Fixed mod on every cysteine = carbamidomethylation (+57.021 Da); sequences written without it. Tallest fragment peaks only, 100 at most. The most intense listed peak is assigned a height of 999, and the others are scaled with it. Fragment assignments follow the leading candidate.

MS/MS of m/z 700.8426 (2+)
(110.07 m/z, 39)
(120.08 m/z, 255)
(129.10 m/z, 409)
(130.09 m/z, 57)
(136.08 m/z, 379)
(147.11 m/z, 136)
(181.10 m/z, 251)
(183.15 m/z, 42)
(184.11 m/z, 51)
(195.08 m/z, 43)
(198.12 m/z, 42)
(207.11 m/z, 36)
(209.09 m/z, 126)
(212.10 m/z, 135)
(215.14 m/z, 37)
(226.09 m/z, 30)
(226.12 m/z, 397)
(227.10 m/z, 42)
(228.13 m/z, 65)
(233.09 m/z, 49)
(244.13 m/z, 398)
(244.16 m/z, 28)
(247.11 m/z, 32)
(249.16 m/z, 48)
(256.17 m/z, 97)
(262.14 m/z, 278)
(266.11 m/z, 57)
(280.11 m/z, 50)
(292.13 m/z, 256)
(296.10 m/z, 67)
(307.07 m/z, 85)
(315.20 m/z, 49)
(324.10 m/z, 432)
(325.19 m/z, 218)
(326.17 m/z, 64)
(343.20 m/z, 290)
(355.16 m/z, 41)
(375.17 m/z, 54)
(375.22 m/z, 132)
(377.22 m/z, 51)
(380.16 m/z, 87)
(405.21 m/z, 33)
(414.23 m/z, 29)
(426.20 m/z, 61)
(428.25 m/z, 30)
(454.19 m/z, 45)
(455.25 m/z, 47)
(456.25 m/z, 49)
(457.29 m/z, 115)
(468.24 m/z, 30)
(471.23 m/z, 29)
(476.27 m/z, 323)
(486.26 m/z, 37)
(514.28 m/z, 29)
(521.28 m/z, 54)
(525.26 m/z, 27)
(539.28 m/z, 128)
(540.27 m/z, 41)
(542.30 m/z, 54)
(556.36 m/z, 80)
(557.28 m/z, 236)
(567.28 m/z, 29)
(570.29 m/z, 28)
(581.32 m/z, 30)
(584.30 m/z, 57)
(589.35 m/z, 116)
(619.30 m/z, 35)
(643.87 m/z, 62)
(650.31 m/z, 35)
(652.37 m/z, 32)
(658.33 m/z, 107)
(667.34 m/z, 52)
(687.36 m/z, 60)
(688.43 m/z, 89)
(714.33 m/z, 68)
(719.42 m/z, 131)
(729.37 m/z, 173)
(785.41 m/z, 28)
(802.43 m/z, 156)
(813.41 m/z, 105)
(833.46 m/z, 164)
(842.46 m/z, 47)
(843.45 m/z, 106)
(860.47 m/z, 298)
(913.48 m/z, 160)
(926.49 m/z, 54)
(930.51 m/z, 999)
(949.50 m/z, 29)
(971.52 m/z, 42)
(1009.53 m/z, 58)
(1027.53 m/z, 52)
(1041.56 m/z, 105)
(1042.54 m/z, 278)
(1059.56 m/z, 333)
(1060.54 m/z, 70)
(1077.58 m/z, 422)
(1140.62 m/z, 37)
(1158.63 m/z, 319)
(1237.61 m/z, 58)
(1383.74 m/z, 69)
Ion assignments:
147.11  y1
244.16  y2
457.29  y4
556.36  y5
719.42  y6
833.46  y7
930.51  y8
1077.58  y9
1237.61  y10
324.10  b2
129.10  y1-H2O
130.09  y1-NH3
913.48  y8-NH3
375.17  int(PNY)
687.36  int(PNYVGR)
120.08  imm. F
136.08  imm. Y
Suggested sequence: YCFPNYVGRPK
Confidence: 0.99
Modified residues: only the fixed ones; Formula: C65H93N17O16S; Monoisotopic mass: 1399.6707 Da; Precursor error: -0.0 ppm; Residues whose order the peaks leave open: G8-R9
Further peaks fit a co-eluting peptide: DKVQAGDVITIDK, charge 2, m/z 701.38; its peaks: b2 244.13, y2 262.14, b3 343.20, y3 375.22, y4 476.27, b5 542.30, y5 589.35, b7 714.33, b8 813.41, y8 860.47, b9 926.49, b10 1027.53, y10 1059.56, b11 1140.62, y11 1158.63

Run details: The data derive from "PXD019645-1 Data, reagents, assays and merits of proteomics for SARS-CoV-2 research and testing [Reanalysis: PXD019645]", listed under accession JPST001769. Digest: trypsin. Measurements were performed with Orbitrap Fusion Lumos as the instrument.